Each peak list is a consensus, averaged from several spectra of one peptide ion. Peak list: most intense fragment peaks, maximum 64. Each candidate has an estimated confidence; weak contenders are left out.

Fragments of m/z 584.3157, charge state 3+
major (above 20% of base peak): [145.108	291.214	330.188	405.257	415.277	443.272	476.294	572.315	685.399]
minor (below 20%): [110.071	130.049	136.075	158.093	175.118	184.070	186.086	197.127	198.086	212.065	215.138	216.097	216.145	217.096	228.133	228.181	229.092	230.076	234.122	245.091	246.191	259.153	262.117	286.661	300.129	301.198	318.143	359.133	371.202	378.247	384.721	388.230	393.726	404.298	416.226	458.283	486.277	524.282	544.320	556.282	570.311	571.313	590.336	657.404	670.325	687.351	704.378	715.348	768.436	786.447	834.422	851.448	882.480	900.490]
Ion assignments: 291.21: y_1 | 405.26: y_2 | 476.29: y_3 | 590.34: y_4 | 704.38: y_5 | 851.45: y_6 | 216.15: b_1 | 330.19: b_2 | 443.27: b_3 | 572.32: b_4 | 685.40: b_5 | 786.45: b_6 | 900.49: b_7 | 388.23: y_2-NH3 | 458.28: y_3-H2O | 687.35: y_5-NH3 | 834.42: y_6-NH3 | 768.44: b_6-H2O | 882.48: b_7-H2O | 415.28: a_3 | 544.32: a_4 | 657.40: a_5 | 158.09: internal NA-CO | 186.09: internal NA | 197.13: internal IT-H2O | 198.09: internal TN-H2O | 215.14: internal IT | 216.10: internal TN | 228.13: internal NI | 229.09: internal NN | 234.12: internal NF-CO | 262.12: internal NF | 300.13: internal NNA | 145.11: whole tag
Likeliest peptide: (itraq4)-ANIEITNFNNANK(itraq4) (confidence 99%)
Modified residues: an iTRAQ 4-plex tag on the N-terminus and an iTRAQ 4-plex tag on K13
Formula: C70[13C]6H123N21[15N]2O24
Calculated monoisotopic mass: 1749.9253 Da
Explained intensity: 80%
Bonds covered: 12 of 12
Residues whose order the peaks leave open: none

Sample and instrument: The biological material was derived from Plasmodium falciparum. Fragmentation used: HCD.